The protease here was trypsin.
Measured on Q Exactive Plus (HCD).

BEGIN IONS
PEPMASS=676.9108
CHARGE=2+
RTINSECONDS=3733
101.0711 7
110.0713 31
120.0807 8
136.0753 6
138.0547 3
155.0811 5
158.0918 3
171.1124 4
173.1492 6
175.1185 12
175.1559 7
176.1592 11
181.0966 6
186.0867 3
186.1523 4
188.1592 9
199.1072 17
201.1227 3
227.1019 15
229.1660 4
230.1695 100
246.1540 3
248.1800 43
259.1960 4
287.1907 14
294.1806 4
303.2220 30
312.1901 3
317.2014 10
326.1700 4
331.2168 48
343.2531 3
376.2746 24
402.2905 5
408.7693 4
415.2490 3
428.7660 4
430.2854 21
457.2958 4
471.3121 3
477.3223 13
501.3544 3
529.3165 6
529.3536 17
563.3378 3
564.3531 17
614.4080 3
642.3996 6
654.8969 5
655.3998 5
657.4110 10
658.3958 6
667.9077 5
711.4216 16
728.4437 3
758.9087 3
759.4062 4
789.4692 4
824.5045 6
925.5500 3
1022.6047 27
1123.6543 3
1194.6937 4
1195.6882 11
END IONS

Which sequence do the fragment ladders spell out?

Neutral mass 1351.807 Da (precursor m/z 676.9108, 2+).

The y series is read from the C-terminus and starts from water plus a proton (19.018):
y1 376.2746: +357.2568 = K(+229.16)
y2 477.3223: +101.0477 = T
y3 564.3531: +87.0308 = S
y4 711.4216: +147.0685 = F
y5 824.5045: +113.0829 = L/I
y6 925.5500: +101.0455 = T
y7 1022.6047: +97.0547 = P
From the last y ion to the intact peptide (MH+): 330.21 = T with the terminal +229.16

The b ladder begins at 1.007 (a proton) and is read from the N-terminus:
b1 331.2168: +330.2095 = T with the terminal +229.16
b3 529.3165: +198.0997 = a gap, perhaps P + T
b4 642.3996: +113.0831 = L/I
b5 789.4692: +147.0696 = F
(MH+ - H2O) less the final b ion: 545.33 = a gap (residues unknown)

The match is the peptide (+229.16)-TPTLFSTK(+229.16). Its calculated mass is 1351.812 Da. The ladders do not distinguish L from I.

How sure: 0.99
Peak annotations:
F immonium 120.0807
intact tag 230.1695
int PTL-H2O 294.1806
a1 303.2220
int PTL 312.1901
b1 331.2168
y1 376.2746
y2 477.3223
b3 529.3165
y3 564.3531
a4 614.4080
b4 642.3996
prec-H2O^2+ 667.9077
y4 711.4216
b5 789.4692
y5 824.5045
y6 925.5500
y7 1022.6047